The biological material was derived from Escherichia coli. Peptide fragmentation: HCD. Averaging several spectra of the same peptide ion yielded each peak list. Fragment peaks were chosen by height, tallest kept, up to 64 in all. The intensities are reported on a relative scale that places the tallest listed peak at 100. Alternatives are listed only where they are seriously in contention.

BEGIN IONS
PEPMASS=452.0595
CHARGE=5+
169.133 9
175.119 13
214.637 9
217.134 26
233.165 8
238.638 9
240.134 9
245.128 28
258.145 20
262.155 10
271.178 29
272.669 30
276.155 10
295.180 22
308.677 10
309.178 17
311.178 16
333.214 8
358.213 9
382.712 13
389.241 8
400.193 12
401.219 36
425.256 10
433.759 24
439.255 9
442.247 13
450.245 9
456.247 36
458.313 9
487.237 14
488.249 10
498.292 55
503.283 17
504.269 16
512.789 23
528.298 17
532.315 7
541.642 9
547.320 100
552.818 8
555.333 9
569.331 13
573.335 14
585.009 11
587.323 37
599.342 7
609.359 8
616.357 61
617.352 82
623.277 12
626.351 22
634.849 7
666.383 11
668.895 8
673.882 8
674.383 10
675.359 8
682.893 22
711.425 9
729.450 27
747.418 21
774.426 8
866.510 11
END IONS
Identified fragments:
* 217.134 = internal-PF-28
* 245.128 = internal-PF
* 258.145 = y(2)-18
* 276.155 = y(2)
* 309.178 = b(5)(2+)
* 358.213 = internal-PFI
* 382.712 = b(6)(2+)
* 389.241 = y(3)
* 400.193 = internal-GARN(deam)
* 433.759 = y(7)(2+)
* 487.237 = b(4)-17
* 488.249 = b(4)-17 iso1
* 498.292 = y(13)(3+)
* 503.283 = y(4)
* 504.269 = b(4)
* 585.009 = y(15)(3+)
* 599.342 = b(5)-18
* 617.352 = b(5)
* 666.383 = y(17)(3+)
* 729.450 = y(6)
* 866.510 = y(7)
Peptide call: MKPFIFGARN(deam)KVHIINLEK
Est. probability: 99%
Formula: C105H170N28O25S
Share of listed intensity explained: 37%
Protein match: Small ribosomal subunit protein uS2 (rpsB, P0A7V0)
Order not shown by the fragments: M1-K2, P3-F4, G7-V12, E18-K19